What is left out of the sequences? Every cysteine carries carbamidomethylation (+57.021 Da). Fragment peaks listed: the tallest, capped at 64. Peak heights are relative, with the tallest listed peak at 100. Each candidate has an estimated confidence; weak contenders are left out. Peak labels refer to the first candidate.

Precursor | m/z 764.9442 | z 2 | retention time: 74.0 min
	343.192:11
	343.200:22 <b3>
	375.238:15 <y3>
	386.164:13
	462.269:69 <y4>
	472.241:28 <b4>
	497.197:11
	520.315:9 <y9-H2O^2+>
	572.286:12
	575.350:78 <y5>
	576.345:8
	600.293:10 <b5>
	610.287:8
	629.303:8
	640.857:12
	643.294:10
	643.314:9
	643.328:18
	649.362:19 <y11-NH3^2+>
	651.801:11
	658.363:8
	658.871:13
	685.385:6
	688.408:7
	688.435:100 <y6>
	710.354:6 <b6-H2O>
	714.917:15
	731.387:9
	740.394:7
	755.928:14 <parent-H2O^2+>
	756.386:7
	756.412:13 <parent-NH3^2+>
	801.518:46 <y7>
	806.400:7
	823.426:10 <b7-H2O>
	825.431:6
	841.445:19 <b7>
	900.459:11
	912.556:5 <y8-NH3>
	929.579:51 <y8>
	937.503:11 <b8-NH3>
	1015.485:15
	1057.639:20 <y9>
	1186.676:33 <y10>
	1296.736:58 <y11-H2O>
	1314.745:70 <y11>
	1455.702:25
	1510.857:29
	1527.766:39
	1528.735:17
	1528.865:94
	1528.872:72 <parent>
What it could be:
1. TLQEQQLLLSSLR (confident)
Modifications: none
Theoretical neutral mass: 1527.8621 Da
Precursor error: +7.7 ppm
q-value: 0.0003
Neutral mass: 1527.874 Da
Residues the ladder does not order: T1-L2, S11-R13

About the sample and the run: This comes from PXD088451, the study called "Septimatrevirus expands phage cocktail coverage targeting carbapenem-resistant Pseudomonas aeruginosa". Enzyme used for proteolysis: trypsin. Instrument for these spectra: timsTOF HT.